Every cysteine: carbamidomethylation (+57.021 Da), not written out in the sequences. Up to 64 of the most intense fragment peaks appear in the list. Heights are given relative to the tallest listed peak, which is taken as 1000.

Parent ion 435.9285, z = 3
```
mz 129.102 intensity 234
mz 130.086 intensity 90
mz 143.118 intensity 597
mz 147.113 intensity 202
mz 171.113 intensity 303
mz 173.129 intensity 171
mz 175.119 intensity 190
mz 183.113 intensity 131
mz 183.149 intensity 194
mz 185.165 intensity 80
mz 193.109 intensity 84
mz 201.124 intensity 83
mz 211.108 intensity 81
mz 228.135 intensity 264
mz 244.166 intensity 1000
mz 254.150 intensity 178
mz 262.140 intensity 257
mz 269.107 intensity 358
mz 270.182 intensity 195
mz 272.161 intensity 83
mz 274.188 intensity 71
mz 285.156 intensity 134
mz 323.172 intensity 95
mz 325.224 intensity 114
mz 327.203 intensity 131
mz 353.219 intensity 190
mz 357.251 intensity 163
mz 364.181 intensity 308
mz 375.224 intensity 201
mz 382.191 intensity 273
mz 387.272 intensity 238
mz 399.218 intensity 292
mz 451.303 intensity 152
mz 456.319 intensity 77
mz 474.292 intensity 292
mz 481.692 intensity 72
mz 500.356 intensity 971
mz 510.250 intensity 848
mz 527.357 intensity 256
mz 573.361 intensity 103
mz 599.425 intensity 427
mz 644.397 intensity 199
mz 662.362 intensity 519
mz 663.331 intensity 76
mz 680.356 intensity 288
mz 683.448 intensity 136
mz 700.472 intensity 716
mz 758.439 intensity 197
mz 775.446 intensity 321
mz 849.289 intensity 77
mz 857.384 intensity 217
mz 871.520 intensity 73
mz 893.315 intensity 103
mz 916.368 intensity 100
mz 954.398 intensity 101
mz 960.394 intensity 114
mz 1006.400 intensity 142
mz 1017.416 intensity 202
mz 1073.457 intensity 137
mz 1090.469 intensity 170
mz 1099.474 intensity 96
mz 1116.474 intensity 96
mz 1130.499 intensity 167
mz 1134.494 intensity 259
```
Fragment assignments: 147.113 y1 +K, 244.166 y2 +P, 357.251 y3 +I, 456.319 y4 +V, 527.357 y5 +A, 683.448 y7 +GV, 269.107 b2 +HM, 382.191 b3 +L, 510.250 b4 +Q, 680.356 b6 +LG, 129.102 y1-H2O, 130.086 y1-NH3, 364.181 b3-H2O, 663.331 b6-NH3, 228.135 internal GVA, 270.182 internal LGV, 327.203 internal GVAV
Possible sequences:
* HMLQLGVAVIPK | 0.99
Mods: none; Chemical formula: C60H104N16O14S; Bonds covered: 10 of 11; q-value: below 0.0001; Stretches of unproven order: H1-M2
Likely also present: GLTVLLVR/2 at m/z 435.79, with 171.113 b2, 175.119 y1, 272.161 b3, 274.188 y2, 387.272 y3, 500.356 y4, 599.425 y5, 700.472 y6

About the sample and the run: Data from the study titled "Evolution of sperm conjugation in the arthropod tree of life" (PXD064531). Recorded for this sample: organism: Cuerna striata; material: spermatostyles (pooled from several males); extract: SDS-PAGE gel slice, in-gel tryptic digest; fraction: gel slice 3. Protease for the digest: trypsin. MS instrument: Orbitrap Fusion Lumos.